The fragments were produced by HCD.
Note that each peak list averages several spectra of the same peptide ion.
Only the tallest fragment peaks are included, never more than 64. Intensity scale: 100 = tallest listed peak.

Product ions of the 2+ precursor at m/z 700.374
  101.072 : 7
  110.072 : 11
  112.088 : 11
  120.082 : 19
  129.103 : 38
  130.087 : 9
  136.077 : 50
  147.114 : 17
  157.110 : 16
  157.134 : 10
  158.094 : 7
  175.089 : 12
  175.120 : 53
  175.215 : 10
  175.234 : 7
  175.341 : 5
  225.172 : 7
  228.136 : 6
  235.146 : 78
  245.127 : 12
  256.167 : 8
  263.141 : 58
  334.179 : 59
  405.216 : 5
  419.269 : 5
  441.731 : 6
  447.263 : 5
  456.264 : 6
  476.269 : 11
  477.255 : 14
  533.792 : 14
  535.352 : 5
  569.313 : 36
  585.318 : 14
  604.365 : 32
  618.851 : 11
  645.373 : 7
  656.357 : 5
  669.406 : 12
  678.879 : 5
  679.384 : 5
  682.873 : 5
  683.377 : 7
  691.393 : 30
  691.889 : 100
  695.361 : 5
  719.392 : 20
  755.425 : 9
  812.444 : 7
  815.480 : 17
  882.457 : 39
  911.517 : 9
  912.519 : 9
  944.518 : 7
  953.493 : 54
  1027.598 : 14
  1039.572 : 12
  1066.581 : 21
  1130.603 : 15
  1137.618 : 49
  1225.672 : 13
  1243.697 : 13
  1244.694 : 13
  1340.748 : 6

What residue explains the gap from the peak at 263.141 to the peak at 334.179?
They sit 71.038 apart, and that matches alanine (A) (residue mass 71.037).

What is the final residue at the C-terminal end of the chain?
It is arginine (R).

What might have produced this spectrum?
YVALAYDKGIMR (0.99)

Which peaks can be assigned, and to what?
175.120 y1
476.269 y4
604.365 y5
719.392 y6
882.457 y7
441.731 y7++
953.493 y8
477.255 y8++
1066.581 y9
533.792 y9++
1137.618 y10
569.313 y10++
618.851 y11++
263.141 b2
334.179 b3
447.263 b4
157.110 y1-H2O
158.094 y1-NH3
245.127 b2-H2O
235.146 a2
419.269 a4
256.167 int. ALA
112.088 imm. R-NH3
136.077 imm. Y